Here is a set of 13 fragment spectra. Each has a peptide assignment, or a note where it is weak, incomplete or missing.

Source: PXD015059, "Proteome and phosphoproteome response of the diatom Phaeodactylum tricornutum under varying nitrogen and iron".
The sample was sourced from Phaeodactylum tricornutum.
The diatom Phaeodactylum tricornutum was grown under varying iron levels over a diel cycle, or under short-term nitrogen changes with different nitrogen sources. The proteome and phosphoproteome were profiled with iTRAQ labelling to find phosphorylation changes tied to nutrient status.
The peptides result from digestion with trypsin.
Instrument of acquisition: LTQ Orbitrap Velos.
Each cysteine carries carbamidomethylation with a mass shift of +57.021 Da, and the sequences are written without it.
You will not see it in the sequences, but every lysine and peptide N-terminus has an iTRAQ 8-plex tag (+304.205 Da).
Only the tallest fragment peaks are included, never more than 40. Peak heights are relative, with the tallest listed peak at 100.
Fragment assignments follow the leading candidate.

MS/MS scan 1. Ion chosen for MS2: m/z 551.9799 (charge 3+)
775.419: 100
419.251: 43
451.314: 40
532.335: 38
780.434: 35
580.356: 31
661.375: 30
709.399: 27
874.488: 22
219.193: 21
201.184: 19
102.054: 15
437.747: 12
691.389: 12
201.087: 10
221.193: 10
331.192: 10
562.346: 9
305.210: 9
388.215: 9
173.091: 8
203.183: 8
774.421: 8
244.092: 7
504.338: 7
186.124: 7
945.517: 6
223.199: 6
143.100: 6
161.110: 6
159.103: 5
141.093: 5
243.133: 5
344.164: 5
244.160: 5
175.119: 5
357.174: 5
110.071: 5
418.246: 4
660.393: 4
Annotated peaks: 775.419 (b4), 419.251 (b1), 451.314 (y1), 532.335 (b2), 780.434 (y4), 580.356 (y2), 661.375 (b3), 709.399 (y3), 874.488 (b5), 102.054 (immonium E), 691.389 (y3-H2O), 201.087 (internal AE), 562.346 (y2-H2O), 305.210 (cleaved tag), 173.091 (internal AE-CO), 244.092 (internal Q(+0.98)N), 504.338 (a2), 945.517 (b6), 243.133 (internal LQ(+0.98)), 357.174 (internal LQ(+0.98)N)
Candidate peptides:
1. NLQ(+0.98)NVAEEK (0.95)
PTMs: deamidation on Q3; Calculated monoisotopic mass: 1652.9195 Da; Mass error: -1.0 ppm; From protein: Ribosomal protein L15 (PHATR_25714, B5Y502)

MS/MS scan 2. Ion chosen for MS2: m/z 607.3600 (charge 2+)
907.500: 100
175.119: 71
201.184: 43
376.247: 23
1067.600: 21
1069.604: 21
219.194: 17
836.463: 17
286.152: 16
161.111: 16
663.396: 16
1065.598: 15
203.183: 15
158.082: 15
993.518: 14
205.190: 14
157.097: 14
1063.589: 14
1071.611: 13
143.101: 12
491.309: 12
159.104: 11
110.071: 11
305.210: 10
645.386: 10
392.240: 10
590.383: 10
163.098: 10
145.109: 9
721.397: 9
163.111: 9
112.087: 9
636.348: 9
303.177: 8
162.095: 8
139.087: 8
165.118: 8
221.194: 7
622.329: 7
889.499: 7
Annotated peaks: 175.119 (y1), 376.247 (b1), 836.463 (y7), 286.152 (y2-NH3), 663.396 (b4), 305.210 (cleaved tag), 645.386 (b4-H2O), 112.087 (immonium R-NH3), 636.348 (y5), 303.177 (y2)
Candidate peptides:
1. ASLSFVQR as its M+2 isotope (0.99)
PTMs: only the fixed ones; Calculated monoisotopic mass: 1210.6977 Da; From protein: SEC7 domain-containing protein (PTTT1_LOCUS9206, A0A8J9T0E8)

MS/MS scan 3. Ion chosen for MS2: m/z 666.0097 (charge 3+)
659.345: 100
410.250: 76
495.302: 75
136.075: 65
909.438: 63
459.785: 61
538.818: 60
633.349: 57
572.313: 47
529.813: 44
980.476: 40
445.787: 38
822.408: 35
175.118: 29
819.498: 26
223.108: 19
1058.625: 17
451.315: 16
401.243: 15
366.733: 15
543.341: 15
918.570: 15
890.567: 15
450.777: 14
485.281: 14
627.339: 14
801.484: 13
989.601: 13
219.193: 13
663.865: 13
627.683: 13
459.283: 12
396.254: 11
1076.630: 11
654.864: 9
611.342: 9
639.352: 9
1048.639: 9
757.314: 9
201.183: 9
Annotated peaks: 659.345 (y7-H3PO4), 410.250 (b5++), 495.302 (b7++), 136.075 (immonium Y), 909.438 (y9-H3PO4), 459.785 (b6++), 538.818 (b8++), 633.349 (prec-H3PO4+++), 572.313 (y6-H3PO4), 529.813 (b8-H2O++), 980.476 (y10-H3PO4), 822.408 (y8-H3PO4), 175.118 (y1), 819.498 (b5), 1058.625 (b8-H2O), 401.243 (b5-H2O++), 366.733 (b4++), 918.570 (b6), 890.567 (a6), 450.777 (b6-H2O++), 485.281 (y5-H3PO4), 801.484 (b5-H2O), 989.601 (b7), 663.865 (b10++), 1076.630 (b8), 654.864 (b10-H2O++), 611.342 (b9-H2O++), 1048.639 (a8), 757.314 (y7)
Candidate peptides:
1. RSLASVASYSSAS(+79.97)VAR (0.95)
2. RSLASVASYSS(+79.97)ASVAR (0.05)
The fragments leave the site open.
PTMs: phosphorylation on S13; Calculated monoisotopic mass: 1995.0093 Da; Mass error: -1.0 ppm; From protein: malate dehydrogenase (PTTT1_LOCUS33337, A0A8J9S8V5)

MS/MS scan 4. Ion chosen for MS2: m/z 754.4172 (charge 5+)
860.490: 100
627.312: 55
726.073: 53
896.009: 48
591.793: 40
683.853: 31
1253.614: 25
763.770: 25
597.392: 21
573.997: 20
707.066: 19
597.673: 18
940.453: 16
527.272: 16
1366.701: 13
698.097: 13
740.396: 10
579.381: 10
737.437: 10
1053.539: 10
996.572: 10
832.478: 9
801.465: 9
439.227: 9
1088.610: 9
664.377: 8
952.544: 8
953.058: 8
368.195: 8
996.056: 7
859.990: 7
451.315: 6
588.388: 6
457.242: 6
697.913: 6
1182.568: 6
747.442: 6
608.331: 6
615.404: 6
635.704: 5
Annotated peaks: 1253.614 (b8), 940.453 (b5), 1366.701 (b9), 1053.539 (b6), 1182.568 (b7)
Candidate peptides:
1. FTEEEIEALILGGASIAPEVVSHSTGAKFR as its M+1 isotope (0.60)

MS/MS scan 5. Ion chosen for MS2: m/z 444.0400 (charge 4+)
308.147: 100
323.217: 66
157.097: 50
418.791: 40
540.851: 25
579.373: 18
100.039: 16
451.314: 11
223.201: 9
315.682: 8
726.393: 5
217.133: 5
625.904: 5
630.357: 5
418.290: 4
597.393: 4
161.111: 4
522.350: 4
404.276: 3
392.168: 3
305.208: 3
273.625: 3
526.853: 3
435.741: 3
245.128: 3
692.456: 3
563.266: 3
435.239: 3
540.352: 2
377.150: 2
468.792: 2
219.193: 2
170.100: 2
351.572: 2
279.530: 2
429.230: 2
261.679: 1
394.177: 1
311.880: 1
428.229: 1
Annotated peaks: 418.791 (b2++), 540.851 (b4++), 579.373 (y3), 451.314 (y1), 625.904 (b6++), 597.393 (b5++), 522.350 (y2), 404.276 (b1), 305.208 (cleaved tag), 692.456 (y4), 468.792 (y6++), 261.679 (y2++)
Candidate peptides:
1. VKPFIGAK as its M+1 isotope (0.99)
PTMs: only the fixed ones; Calculated monoisotopic mass: 1771.1488 Da; From protein: C2H2-type domain-containing protein (PTTT1_LOCUS8140, A0A8J9S3P4)

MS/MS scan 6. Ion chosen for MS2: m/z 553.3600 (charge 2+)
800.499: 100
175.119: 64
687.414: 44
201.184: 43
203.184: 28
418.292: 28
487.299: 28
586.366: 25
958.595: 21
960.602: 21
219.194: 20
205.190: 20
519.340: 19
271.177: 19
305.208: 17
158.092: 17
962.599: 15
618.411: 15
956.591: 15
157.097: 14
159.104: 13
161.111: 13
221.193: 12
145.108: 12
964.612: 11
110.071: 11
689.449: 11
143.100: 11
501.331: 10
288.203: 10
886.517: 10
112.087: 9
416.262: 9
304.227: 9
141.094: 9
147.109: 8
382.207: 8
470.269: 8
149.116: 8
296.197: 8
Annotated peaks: 175.119 (y1), 687.414 (y6), 418.292 (b1), 487.299 (y4), 586.366 (y5), 519.340 (b2), 271.177 (y2-NH3), 158.092 (y1-NH3), 618.411 (b3), 689.449 (b4), 501.331 (b2-H2O), 288.203 (y2), 112.087 (immonium R-NH3), 416.262 (y3), 470.269 (y4-NH3)
Candidate peptides:
1. LTVAQLR as its M+1 isotope (0.99)
PTMs: only the fixed ones; Calculated monoisotopic mass: 1103.6969 Da; From protein: SAP domain-containing protein (PHATRDRAFT_48676, B7G829)

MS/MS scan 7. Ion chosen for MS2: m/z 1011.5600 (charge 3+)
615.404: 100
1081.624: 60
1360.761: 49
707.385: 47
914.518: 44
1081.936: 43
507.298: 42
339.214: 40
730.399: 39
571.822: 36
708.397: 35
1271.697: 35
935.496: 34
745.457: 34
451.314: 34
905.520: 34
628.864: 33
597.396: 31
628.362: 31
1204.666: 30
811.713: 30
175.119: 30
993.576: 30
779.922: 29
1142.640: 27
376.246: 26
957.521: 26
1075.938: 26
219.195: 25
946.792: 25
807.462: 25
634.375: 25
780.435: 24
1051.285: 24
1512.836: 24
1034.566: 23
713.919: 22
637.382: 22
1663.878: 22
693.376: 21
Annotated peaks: 707.385 (y6), 914.518 (b7), 730.399 (b5), 935.496 (y8), 175.119 (y1), 1142.640 (b9), 376.246 (b1), 1034.566 (y9)
Candidate peptides:
1. APEAGALVEILGEIDDVVEVGTNLFR as its M+2 isotope (0.90)
PTMs: only the fixed ones; Calculated monoisotopic mass: 3029.6228 Da; From protein: dihydrolipoyllysine-residue succinyltransferase (PTTT1_LOCUS31782, A0A8J9SZL0)

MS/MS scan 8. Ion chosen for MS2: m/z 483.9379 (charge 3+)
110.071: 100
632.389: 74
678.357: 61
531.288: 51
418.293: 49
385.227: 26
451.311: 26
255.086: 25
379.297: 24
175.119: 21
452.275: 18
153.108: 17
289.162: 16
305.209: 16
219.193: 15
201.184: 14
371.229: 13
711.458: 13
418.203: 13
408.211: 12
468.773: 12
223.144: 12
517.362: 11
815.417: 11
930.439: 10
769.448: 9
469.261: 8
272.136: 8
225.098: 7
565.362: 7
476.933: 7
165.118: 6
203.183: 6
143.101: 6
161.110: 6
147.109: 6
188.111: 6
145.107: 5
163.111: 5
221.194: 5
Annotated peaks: 110.071 (immonium H), 632.389 (b3), 678.357 (y5), 531.288 (y4), 418.293 (b1), 385.227 (b4++), 175.119 (y1), 289.162 (y2), 305.209 (cleaved tag), 418.203 (y3), 408.211 (y6++), 517.362 (b2), 815.417 (y6), 930.439 (y7), 769.448 (b4), 272.136 (y2-NH3), 476.933 (prec-H2O+++)
Candidate peptides:
1. LVDHFLENR as its M+3 isotope (0.99)
PTMs: only the fixed ones; Calculated monoisotopic mass: 1445.7934 Da; From protein: Fructose-bisphosphatase (PTTT1_LOCUS241, A0A8J9SWP9)

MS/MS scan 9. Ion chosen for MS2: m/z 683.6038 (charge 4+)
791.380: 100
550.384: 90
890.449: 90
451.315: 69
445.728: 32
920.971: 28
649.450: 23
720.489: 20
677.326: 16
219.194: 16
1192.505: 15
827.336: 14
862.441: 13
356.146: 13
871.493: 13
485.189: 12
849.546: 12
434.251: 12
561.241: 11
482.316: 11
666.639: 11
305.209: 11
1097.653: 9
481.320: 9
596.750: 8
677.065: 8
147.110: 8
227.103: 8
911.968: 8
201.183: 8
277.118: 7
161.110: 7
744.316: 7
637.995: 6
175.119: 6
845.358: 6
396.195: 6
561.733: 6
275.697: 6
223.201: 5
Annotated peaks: 791.380 (b5), 550.384 (y2), 890.449 (b6), 451.315 (y1), 920.971 (y14++), 649.450 (y3), 720.489 (y4), 356.146 (internal PEE), 485.189 (internal PEEE), 434.251 (b1), 305.209 (cleaved tag), 1097.653 (y7), 227.103 (internal PE), 911.968 (y14-H2O++), 277.118 (internal FE), 275.697 (y2++)
Candidate peptides:
1. EGGENVPEEESTATFEAVVK as its M+1 isotope (0.90)
PTMs: only the fixed ones; Calculated monoisotopic mass: 2729.3857 Da; From protein: RanBD1 domain-containing protein (PHATRDRAFT_42712, B7FP98)

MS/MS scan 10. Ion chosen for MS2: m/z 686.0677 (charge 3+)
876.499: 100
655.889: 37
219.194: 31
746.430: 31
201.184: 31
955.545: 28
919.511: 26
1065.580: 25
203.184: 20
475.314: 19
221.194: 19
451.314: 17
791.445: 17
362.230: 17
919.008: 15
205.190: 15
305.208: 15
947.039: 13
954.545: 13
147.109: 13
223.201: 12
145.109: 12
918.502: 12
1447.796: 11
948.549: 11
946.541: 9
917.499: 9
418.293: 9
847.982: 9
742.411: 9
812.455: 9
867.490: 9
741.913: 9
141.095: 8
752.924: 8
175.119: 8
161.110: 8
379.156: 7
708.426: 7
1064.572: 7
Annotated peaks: 655.889 (y8++), 746.430 (b5), 475.314 (b2), 451.314 (y1), 791.445 (y11++), 362.230 (b1), 305.208 (cleaved tag), 847.982 (y12++), 742.411 (y10++ isotope), 741.913 (y10++), 752.924 (b11++)
Candidate peptides:
1. GIVGN(+0.98)IVNRFETK (0.98)
PTMs: deamidation on N5; Calculated monoisotopic mass: 2055.1938 Da; Mass error: -6.1 ppm; From protein: Nucleoside diphosphate kinase (PTTT1_LOCUS2227, A0A8J9X2K0)

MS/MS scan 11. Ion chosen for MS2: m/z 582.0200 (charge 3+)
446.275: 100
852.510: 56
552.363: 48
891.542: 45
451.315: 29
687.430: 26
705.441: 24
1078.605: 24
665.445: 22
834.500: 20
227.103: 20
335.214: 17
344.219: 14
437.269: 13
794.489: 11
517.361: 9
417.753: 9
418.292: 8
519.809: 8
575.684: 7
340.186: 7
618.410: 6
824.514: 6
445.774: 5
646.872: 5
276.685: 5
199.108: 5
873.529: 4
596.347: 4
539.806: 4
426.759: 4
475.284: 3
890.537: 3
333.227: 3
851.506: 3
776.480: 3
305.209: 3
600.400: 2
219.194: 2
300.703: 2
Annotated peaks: 446.275 (y5++), 852.510 (b5), 552.363 (y2), 891.542 (y5), 451.315 (y1), 687.430 (b4-H2O), 705.441 (b4), 1078.605 (b7), 665.445 (y3), 834.500 (b5-H2O), 227.103 (internal PE), 437.269 (y5-H2O++), 794.489 (y4), 517.361 (b2), 418.292 (b1), 519.809 (y6++), 575.684 (prec-H2O+++), 340.186 (internal PEL), 618.410 (b3), 824.514 (a5), 276.685 (y2++), 199.108 (internal PE-CO), 873.529 (y5-H2O), 333.227 (y3++), 776.480 (y4-H2O), 305.209 (cleaved tag), 600.400 (b3-H2O)
Candidate peptides:
1. IVTSFPELTK as its M+1 isotope (0.99)
PTMs: only the fixed ones; Calculated monoisotopic mass: 1742.0439 Da; From protein: ATP phosphoribosyltransferase (PTTT1_LOCUS27230, A0A8J9TNZ4)

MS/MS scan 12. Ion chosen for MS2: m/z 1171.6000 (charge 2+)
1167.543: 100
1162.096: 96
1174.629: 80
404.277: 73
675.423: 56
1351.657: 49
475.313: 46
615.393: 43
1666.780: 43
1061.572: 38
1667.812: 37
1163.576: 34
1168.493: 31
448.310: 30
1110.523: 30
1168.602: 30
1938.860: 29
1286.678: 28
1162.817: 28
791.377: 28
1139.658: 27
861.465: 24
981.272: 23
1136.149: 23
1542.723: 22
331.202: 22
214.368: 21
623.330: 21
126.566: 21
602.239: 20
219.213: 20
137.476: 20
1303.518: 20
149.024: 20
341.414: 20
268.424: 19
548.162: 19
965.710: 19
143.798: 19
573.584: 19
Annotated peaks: 1167.543 (y11), 1162.096 (prec-H2O++), 404.277 (b1), 675.423 (b4), 1351.657 (y13), 475.313 (b2), 1666.780 (y15), 1110.523 (y10), 791.377 (y7)
Candidate peptides:
1. VASIWEALGFTATSNNEAR as its M+1 isotope (0.80)

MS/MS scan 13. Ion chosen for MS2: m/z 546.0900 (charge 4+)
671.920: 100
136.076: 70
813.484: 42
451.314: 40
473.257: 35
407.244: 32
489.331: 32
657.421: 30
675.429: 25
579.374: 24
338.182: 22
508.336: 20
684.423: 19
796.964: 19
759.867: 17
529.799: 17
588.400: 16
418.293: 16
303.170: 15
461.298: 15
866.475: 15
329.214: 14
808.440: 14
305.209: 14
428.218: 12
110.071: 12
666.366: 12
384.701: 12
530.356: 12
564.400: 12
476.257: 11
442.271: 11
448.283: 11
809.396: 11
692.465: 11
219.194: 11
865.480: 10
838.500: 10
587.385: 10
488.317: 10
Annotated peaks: 671.920 (y9++), 136.076 (immonium Y), 813.484 (y7), 407.244 (y7++), 489.331 (b2), 657.421 (b4-H2O), 675.429 (b4), 684.423 (b7++), 796.964 (y11++), 588.400 (b3), 418.293 (b1), 305.209 (cleaved tag), 530.356 (internal PK), 448.283 (y9+++), 838.500 (b5), 587.385 (y5), 488.317 (y4)
Candidate peptides:
1. LAVSYPKPEVIVTR as its M+1 isotope (0.99)
PTMs: only the fixed ones; Calculated monoisotopic mass: 2179.3190 Da; From protein: Uncharacterized protein (PTTT1_LOCUS32869, A0A8J9TRA0)